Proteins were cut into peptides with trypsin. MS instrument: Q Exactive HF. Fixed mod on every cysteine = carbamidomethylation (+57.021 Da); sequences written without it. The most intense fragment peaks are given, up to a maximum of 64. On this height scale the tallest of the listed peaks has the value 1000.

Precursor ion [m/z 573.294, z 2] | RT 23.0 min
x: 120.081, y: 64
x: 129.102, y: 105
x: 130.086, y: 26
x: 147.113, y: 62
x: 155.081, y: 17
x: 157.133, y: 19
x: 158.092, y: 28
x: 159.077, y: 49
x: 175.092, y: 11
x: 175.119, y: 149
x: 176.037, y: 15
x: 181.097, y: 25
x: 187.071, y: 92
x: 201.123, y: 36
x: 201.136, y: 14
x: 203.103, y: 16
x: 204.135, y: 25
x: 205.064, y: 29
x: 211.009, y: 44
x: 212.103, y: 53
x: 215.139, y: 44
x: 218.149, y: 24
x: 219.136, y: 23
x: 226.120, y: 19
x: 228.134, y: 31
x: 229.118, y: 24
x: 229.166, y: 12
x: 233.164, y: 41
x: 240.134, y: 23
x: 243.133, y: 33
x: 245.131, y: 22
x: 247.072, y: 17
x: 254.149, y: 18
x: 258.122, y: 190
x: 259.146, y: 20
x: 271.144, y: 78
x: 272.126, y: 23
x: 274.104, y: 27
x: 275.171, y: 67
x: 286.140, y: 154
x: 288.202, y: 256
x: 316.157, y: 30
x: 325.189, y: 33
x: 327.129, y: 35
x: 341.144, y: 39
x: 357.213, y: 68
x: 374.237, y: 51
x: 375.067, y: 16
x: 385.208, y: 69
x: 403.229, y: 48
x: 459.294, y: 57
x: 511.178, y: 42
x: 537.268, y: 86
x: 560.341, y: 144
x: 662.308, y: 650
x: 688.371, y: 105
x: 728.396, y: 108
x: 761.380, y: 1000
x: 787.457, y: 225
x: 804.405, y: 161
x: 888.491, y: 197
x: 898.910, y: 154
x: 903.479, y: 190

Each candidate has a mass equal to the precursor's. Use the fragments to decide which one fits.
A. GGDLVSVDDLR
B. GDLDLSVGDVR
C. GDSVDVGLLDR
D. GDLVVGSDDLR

D, which is GDLVVGSDDLR. The b and y ions that match come to 3 for A, 2 for B, 2 for C and 7 for D.

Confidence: near certain
Assigned peaks:
- 158.09: y1-NH3
- 175.12: y1
- 201.12: internal DL-CO
- 229.12: internal DL
- 286.14: b3
- 288.20: y2
- 357.21: a4
- 385.21: b4
- 403.23: y3
- 662.31: y6
- 761.38: y7